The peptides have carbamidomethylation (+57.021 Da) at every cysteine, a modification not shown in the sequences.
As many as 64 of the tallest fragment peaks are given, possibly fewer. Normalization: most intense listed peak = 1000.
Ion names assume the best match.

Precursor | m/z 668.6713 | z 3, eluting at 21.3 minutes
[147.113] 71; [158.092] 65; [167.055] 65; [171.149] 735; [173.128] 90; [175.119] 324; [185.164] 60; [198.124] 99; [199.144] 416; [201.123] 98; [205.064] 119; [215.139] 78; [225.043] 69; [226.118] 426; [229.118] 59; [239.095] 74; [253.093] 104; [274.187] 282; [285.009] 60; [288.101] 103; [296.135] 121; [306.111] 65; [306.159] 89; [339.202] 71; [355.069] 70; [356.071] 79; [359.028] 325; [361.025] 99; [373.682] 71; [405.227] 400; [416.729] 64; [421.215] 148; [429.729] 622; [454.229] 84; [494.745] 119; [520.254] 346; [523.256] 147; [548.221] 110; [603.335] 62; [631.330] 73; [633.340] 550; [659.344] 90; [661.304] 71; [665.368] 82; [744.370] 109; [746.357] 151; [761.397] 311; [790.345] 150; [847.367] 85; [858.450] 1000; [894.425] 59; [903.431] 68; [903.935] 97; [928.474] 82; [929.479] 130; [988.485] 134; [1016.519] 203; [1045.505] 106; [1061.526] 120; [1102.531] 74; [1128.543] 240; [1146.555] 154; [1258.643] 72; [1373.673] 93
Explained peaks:
y(1) 175.119
y(2) 306.159
y(3) 405.227
y(4) 520.254
y(5) 633.340
y(6) 761.397
y(7) 858.450
y(7)++ 429.729
y(9) 1016.519
y(11) 1258.643
y(12) 1373.673
y(16)++ 903.431
b(2) 199.144
b(6) 631.330
b(7) 746.357
b(7)++ 373.682
b(9) 988.485
b(9)++ 494.745
b(10) 1045.505
b(10)++ 523.256
b(11) 1146.555
y(1)-NH3 158.092
y(6)-NH3 744.370
y(16)-H2O++ 894.425
b(4)-H2O 339.202
b(8)-H2O++ 421.215
b(11)-H2O 1128.543
a(2) 171.149
a(6) 603.335
int(PQ-CO) 198.124
int(DL-CO) 201.123
int(PQ) 226.118
int(DL) 229.118
int(HD) 253.093
int(ASH) 296.135
int(PQID) 454.229
y(16)++ isotope 903.935
Likeliest peptide: VVASHHDLEGTPQIDVMR
Posterior probability: 99%
PTMs: none
Cleavages seen: 12 of 17
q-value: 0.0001

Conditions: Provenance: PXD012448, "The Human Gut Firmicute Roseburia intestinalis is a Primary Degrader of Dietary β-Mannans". The material is from Roseburia intestinalis L1-82. The sample: strain: L1-82; genome: PRJNA30005; medium: YCFA with 0.5% glucose; time: mid-exponential phase. Cleavage enzyme: trypsin. Instrument: Q Exactive; fragmentation: HCD.